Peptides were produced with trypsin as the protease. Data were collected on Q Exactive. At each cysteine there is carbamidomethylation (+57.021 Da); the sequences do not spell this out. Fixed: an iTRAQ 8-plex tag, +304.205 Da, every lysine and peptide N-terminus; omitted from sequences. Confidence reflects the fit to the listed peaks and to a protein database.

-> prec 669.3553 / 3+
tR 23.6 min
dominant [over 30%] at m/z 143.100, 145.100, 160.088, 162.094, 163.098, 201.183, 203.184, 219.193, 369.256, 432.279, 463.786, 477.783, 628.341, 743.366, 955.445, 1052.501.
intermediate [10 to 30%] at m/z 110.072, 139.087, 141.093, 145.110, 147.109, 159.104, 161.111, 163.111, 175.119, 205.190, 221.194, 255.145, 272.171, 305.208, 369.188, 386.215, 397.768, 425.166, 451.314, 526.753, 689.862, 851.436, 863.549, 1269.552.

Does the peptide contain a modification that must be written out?
No modifications to list.

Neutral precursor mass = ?
The m/z less the proton mass (1.00728), all multiplied by 3, is 2005.044 Da.

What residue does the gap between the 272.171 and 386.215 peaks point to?
For a gap of 114.044, the match is asparagine (N), with residue mass 114.043.

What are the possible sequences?
KGCPPDDIENPR
Estimated probability: 99%

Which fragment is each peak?
y1	175.119
y2	272.171
y3	386.215
y5	628.341
y6	743.366
y8	955.445
y9	1052.501
y9^2+	526.753
y11	1269.552
b1^2+	369.256
b2^2+	397.768
b3^2+	477.783
b7^2+	689.862
y2-17	255.145
y3-17	369.188
int(PPDD)	425.166